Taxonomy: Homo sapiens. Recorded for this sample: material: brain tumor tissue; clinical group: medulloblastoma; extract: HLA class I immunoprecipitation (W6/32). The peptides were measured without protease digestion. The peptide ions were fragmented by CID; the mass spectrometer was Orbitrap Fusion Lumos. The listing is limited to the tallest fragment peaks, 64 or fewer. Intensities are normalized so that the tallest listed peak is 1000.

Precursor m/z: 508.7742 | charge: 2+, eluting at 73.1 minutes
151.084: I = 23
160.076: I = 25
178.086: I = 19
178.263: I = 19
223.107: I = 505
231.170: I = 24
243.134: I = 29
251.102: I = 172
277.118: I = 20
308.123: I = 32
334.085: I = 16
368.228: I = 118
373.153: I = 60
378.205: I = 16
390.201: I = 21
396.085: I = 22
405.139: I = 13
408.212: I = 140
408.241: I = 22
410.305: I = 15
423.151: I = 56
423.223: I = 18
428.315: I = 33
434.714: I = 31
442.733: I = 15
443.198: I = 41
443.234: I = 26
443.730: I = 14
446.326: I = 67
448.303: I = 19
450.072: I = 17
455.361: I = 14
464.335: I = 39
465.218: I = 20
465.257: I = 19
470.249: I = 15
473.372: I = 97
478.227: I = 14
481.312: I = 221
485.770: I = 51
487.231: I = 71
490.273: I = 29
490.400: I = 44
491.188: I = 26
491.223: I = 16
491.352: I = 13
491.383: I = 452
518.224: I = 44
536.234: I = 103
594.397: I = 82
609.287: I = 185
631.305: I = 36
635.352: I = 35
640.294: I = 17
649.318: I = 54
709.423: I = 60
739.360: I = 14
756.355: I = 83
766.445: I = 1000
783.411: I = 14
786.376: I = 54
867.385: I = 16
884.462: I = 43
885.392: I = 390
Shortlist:
* SYGDILHVI, 99%
Modified residues: none; Theoretical neutral mass: 1015.5338 Da; Mass error: +0.0 ppm; Intensity explained: 52%; Bond coverage: 7 of 8; Residues the ladder does not order: V8-I9
Explained peaks: y2 (231.17); y3 (368.23); y4 (481.31); y5 (594.40); y6 (709.42); y7 (766.45); y8²⁺ (465.26); b2 (251.10); b3 (308.12); b4 (423.15); b5 (536.23); b6 (649.32); b7 (786.38); b4-H2O (405.14); b5-H2O (518.22); b6-H2O (631.31); a2 (223.11)
Probable co-eluting peptide: IPPDGEFEL (2+), giving y3 (408.21); b4 (423.22); b6 (609.29); b7 (756.36); b8 (885.39)